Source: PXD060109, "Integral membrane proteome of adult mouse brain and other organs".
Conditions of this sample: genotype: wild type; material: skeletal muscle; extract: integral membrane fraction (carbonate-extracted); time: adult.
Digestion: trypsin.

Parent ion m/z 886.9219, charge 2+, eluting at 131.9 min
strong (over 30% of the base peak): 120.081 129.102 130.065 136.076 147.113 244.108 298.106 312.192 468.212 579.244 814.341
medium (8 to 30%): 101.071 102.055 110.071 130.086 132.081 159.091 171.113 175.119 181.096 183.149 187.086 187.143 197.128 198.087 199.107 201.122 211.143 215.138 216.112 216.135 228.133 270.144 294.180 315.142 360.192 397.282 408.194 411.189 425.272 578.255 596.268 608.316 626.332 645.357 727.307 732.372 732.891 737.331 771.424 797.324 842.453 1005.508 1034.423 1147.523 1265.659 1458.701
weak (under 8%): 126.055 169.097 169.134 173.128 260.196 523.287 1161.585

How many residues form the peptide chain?
Number of residues: 16.

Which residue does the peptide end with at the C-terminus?
Lysine (K)

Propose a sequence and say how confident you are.
GWAPTLIGYSMQGLC(triox)K
Estimated probability: 90%

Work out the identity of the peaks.
- 244.108: b2
- 468.212: y4
- 298.106: y2
- 147.113: y1
- 136.076: Y immonium
- 814.341: y7
- 579.244: y5-NH3
- 129.102: y1-H2O
- 312.192: int. PTL
- 596.268: y5
- 1034.423: y9
- 294.180: int. PTL-H2O
- 216.112: a2
- 199.107: int. PT
- 727.307: y6
- 130.086: y1-NH3
- 181.096: int. PT-H2O
- 411.189: y3
- 315.142: b3
- 159.091: W immonium
- 626.332: b6
- 197.128: int. TL-H2O
- 171.113: int. IG
- 425.272: int. PTLI
- 1147.523: y10
- 101.071: Q immonium
- 215.138: int. TL
- 270.144: int. APT
- 608.316: b6-H2O
- 797.324: y7-NH3
- 1458.701: y13
- 645.357: int. PTLIGY
- 187.143: int. TL-CO
- 169.097: int. AP

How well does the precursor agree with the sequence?
theoretical_mz=886.9209; error=+1.1 ppm.

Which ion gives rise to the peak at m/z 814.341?
m/z 814.341 represents y7, namely the last 7 residues (SMQGLCK), charge 1+.

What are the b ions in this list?
b2, b3 and b6.